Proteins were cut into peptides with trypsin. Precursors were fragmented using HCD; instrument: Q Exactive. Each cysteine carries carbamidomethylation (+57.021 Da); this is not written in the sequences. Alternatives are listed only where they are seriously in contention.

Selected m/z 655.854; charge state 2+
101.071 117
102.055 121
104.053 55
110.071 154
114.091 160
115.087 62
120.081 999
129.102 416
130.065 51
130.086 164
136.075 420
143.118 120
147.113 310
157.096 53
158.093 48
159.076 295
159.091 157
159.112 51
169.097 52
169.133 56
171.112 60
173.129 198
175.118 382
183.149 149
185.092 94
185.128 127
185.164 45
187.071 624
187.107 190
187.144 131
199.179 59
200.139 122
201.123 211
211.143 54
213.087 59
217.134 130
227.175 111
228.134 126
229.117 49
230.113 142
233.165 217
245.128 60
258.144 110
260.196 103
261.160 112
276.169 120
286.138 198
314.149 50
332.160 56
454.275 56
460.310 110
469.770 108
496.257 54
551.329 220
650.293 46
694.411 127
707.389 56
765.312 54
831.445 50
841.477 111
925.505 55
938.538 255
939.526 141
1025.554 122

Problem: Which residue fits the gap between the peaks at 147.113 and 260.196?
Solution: For a gap of 113.083, the match is leucine or isoleucine (L/I), with residue mass 113.084.

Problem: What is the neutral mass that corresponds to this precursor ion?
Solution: Using (m/z − 1.00728) × 2, the mass is 1309.693 Da.

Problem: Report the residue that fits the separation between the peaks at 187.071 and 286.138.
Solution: Observed difference: 99.067. Matching residue: valine (V). Residue mass: 99.068.

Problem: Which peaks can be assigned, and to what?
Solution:
ion	m/z
y1 +K	147.113
y2 +L	260.196
y4 +SL	460.310
y6 +SF	694.411
y7 +F	841.477
y8 +P	938.538
y8²⁺	469.770
y9 +S	1025.554
b2 +DA	187.071
b3 +V	286.138
y1-H2O	129.102
y1-NH3	130.086
a2	159.076
a3	258.144
internal-SPF-H2O	314.149
internal-SPF	332.160
immonium F	120.081

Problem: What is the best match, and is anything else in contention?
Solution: DAVSPFSFSLLK (prob. 99%)

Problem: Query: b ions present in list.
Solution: b2 and b3.

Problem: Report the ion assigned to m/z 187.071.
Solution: The signal at m/z 187.071 is annotated b2: the first 2 residues (DA), charge 1+.